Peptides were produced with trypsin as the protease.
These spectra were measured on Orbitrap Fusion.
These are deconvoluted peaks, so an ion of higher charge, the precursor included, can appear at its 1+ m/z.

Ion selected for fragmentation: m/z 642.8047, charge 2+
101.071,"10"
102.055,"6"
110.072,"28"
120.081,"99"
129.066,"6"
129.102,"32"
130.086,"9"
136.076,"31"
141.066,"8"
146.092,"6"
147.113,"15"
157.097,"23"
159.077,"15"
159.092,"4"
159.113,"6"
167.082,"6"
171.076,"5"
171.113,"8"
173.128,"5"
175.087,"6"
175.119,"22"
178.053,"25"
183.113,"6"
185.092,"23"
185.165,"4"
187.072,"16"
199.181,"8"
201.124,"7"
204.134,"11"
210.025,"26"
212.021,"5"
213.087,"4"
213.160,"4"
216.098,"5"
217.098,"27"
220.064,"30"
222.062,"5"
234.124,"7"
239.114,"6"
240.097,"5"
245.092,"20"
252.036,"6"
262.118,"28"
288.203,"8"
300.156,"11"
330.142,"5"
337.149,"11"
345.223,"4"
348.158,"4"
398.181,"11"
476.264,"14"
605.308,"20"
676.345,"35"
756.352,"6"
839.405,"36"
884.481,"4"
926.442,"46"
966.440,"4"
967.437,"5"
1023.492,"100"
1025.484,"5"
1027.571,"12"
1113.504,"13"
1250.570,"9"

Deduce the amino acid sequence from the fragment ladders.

Precursor at m/z 642.8047 and 2+, hence neutral mass 1283.595 Da.

The y ions, taken from the C-terminus, build up from water plus a proton (19.018):
y1 175.119: +156.101 = R
y2 288.203: +113.084 = L/I
y3 345.223: +57.020 = G
y4 476.264: +131.041 = M
y5 605.308: +129.044 = E
y6 676.345: +71.037 = A
y7 839.405: +163.060 = Y
y8 926.442: +87.037 = S
y9 1023.492: +97.050 = P
Remainder from the last y ion to MH+: 261.11 = perhaps F + N (order unknown)

These steps get as far as {261.11}PSYAEMGLR, leaving the gaps open. L = Leu or Ile.

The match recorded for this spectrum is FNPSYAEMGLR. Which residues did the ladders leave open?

- FN: calculated 261.111, observed 261.11
Whole peptide: calculated 1283.597 Da, measured 1283.595.

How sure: 0.99
Peak assignments:
175.119: y1
288.203: y2
345.223: y3
476.264: y4
605.308: y5
676.345: y6
839.405: y7
926.442: y8
1023.492: y9
262.118: b2
245.092: b2-17
234.124: a2
157.097: internal PS-28
167.082: internal PS-18
171.113: internal GL
185.092: internal PS
330.142: internal PSY-18
348.158: internal PSY
102.055: imm. E
120.081: imm. F
136.076: imm. Y